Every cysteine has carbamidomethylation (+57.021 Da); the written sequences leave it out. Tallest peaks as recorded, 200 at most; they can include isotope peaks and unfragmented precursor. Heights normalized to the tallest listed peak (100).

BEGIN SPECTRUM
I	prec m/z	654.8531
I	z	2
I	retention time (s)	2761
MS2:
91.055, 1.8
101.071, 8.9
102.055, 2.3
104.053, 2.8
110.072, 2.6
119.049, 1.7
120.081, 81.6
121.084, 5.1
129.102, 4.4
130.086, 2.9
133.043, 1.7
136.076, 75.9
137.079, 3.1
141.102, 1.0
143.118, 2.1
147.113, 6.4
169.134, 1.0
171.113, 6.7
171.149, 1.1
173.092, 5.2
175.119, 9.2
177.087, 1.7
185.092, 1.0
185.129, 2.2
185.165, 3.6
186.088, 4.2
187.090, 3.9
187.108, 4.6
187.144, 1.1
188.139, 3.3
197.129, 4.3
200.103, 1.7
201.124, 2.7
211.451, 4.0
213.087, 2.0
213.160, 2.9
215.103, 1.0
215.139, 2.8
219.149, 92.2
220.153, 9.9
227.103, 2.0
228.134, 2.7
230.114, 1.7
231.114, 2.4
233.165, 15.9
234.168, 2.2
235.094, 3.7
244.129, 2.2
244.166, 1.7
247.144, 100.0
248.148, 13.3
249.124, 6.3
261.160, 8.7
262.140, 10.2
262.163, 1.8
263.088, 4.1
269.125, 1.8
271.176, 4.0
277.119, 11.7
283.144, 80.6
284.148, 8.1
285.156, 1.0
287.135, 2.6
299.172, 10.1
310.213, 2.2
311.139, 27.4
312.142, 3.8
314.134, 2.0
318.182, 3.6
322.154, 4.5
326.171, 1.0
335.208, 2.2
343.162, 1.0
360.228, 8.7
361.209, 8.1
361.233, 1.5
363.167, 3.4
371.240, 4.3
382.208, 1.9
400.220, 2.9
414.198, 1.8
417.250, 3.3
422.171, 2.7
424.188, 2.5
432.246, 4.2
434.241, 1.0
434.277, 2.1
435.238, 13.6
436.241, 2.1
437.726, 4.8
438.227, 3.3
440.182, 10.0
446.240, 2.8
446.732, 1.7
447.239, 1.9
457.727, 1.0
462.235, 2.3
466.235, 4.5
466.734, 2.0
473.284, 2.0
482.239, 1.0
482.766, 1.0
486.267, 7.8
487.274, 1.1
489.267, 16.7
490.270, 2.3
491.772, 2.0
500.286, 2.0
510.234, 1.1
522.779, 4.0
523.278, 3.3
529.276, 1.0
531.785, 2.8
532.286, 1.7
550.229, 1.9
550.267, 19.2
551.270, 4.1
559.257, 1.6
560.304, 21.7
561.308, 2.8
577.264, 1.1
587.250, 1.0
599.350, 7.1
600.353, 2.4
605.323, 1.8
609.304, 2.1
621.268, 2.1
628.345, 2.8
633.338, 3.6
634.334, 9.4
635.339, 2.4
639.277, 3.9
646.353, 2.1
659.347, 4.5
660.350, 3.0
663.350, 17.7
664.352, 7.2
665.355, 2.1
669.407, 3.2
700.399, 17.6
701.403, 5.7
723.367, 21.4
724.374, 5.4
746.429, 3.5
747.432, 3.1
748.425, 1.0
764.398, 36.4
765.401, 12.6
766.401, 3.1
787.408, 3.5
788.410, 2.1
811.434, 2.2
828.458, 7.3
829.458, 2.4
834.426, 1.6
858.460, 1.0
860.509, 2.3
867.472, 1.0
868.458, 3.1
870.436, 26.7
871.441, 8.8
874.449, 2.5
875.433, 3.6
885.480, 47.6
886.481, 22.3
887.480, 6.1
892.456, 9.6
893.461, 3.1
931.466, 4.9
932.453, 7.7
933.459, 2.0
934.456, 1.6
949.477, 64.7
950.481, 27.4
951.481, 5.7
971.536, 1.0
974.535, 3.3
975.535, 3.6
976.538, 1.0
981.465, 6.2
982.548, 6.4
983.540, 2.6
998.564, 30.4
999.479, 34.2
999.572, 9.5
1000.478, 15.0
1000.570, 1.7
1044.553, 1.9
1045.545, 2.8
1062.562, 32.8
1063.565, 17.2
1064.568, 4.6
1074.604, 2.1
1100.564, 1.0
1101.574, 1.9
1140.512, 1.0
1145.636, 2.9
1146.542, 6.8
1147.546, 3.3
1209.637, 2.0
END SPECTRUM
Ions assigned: 101.07 is Q immonium, 104.05 is M immonium, 120.08 is F immonium, 121.08 is F immonium 13C, 143.12 is int. LG-CO, 171.11 is int. LG, 175.12 is y(1), 186.09 is int. GQ, 187.14 is int. TI-CO, 197.13 is int. TI-H2O, 215.14 is int. TI, 219.15 is a(2), 220.15 is a(2) 13C, 230.11 is int. QT, 233.17 is int. FL-CO, 234.17 is int. FL-CO 13C, 247.14 is b(2), 248.15 is b(2) 13C, 261.16 is int. FL, 262.16 is int. FL 13C, 269.13 is int. GQT-H2O, 287.14 is int. GQT, 299.17 is int. LGQ, 318.18 is int. FLG, 322.15 is y(2), 360.23 is b(3), 361.23 is b(3) 13C, 371.24 is y(3)-CH4SO, 400.22 is int. LGQT, 417.25 is b(4), 435.24 is y(3), 436.24 is y(3) 13C, 437.73 is y(7)-H2O 2+, 438.23 is y(7)-H2O 2+ 13C, 446.24 is int. FLGQ, 446.73 is y(7) 2+, 466.24 is y(8)-H2O 2+, 466.73 is y(8)-H2O 2+ 13C, 486.27 is y(4)-CH4SO, 487.27 is y(4)-CH4SO 13C, 522.78 is y(9)-H2O 2+, 523.28 is y(9)-H2O 2+ 13C, 531.79 is y(9) 2+, 532.29 is y(9) 2+ 13C, 550.27 is y(4), 551.27 is y(4) 13C, 599.35 is y(5)-CH4SO, 600.35 is y(5)-CH4SO 13C, 605.32 is y(10) 2+, 628.35 is b(6)-H2O, 646.35 is b(6), 663.35 is y(5), 664.35 is y(5) 13C, 665.36 is y(5) 13C2, 700.40 is y(6)-CH4SO, 701.40 is y(6)-CH4SO 13C, 764.40 is y(6), 765.40 is y(6) 13C, 766.40 is y(6) 13C2, 828.46 is y(7)-CH4SO, 829.46 is y(7)-CH4SO 13C, 874.45 is y(7)-H2O, 875.43 is y(7)-NH3, 885.48 is y(8)-CH4SO, 886.48 is y(8)-CH4SO 13C, 887.48 is y(8)-CH4SO 13C2, 892.46 is y(7), 893.46 is y(7) 13C, 931.47 is y(8)-H2O, 932.45 is y(8)-NH3, 933.46 is y(8)-NH3 13C, 934.46 is y(8)-NH3 13C2, 949.48 is y(8), 950.48 is y(8) 13C, 951.48 is y(8) 13C2, 998.56 is y(9)-CH4SO, 999.57 is y(9)-CH4SO 13C, 1000.57 is y(9)-CH4SO 13C2, 1044.55 is y(9)-H2O, 1045.55 is y(9)-NH3, 1062.56 is y(9), 1063.57 is y(9) 13C, 1064.57 is y(9) 13C2, 1145.64 is y(10)-CH4SO, 1209.64 is y(10)
Proposed sequence: VFLGQTIDLM(+15.99)R
How sure: 99%
PTMs: oxidation on M10; Theoretical neutral mass: 1307.6908 Da; Precursor mass error: +0.7 ppm; Share of listed intensity explained: 60%; Cleavages seen: 10 of 10; From protein: ABC-type transporter, ATPase component: HAAT family (urtD, Q0KCQ2)

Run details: In terms of species, the sample is from Cupriavidus necator H16. Conditions of this sample: strain: H16 (DSM 428); genome: GCA_000009285.2; material: whole cells; setting: chemostat steady state; medium: minimal medium, ammonium limitation (fructose carbon source); dilution rate: 0.25 per hour. enzyme=trypsin. MS instrument: Q Exactive HF | fragmentation: HCD.